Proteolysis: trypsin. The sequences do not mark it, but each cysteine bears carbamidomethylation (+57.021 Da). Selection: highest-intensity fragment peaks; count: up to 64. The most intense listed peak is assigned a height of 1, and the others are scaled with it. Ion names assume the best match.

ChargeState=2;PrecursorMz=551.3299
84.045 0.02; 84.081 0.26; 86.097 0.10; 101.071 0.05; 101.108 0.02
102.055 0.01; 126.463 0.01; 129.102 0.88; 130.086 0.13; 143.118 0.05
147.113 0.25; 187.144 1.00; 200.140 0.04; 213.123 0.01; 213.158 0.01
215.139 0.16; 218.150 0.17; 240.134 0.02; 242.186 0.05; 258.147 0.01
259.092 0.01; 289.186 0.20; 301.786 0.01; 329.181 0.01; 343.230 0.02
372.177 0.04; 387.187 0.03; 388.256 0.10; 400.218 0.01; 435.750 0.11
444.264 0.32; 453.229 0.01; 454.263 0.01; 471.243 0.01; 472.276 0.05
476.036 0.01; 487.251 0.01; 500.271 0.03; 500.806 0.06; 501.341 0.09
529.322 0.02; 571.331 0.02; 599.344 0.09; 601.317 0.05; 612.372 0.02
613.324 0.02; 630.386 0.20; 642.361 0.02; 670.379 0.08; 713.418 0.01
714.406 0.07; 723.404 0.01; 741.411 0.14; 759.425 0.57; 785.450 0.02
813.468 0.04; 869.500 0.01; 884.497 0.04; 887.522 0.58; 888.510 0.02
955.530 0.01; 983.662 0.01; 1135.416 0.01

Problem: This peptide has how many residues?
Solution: Length: 10 residues.

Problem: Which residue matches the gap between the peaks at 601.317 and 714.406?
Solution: Here the gap is 113.089, a match for leucine or isoleucine (L/I) with its residue mass of 113.084.

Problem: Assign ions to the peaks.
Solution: {"Imm-E-H2O": 84.045, "Imm-K-NH3": 84.081, "Imm-L/I": 86.097, "Imm-K": 101.108, "Imm-E": 102.055, "y1-H2O": 129.102, "y1-NH3": 130.086, "y1": 147.113, "a2": 187.144, "y2-H2O": 200.140, "LV internal": 213.158, "b2": 215.139, "y2": 218.150, "KE-H2O internal": 240.134, "LK internal": 242.186, "KE internal": 258.147, "EE internal": 259.092, "y3": 289.186, "b3": 343.230, "EEL internal": 372.177, "KEE internal": 387.187, "y4": 388.256, "y8-NH3(2+)": 435.750, "y8(2+)": 444.264, "b4-H2O": 454.263, "EELV internal": 471.243, "b4": 472.276, "LKEE internal": 500.271, "y9(2+)": 500.806, "y5": 501.341, "b5": 601.317, "y6-H2O": 612.372, "y6": 630.386, "b6": 714.406, "y7-H2O": 741.411, "y7": 759.425, "b7": 813.468, "y8-H2O": 869.500, "b8": 884.497, "y8": 887.522}

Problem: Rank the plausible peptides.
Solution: TLKEELVAAK
Posterior probability: 0.99

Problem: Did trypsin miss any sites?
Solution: 1, on the C-terminal side of K3.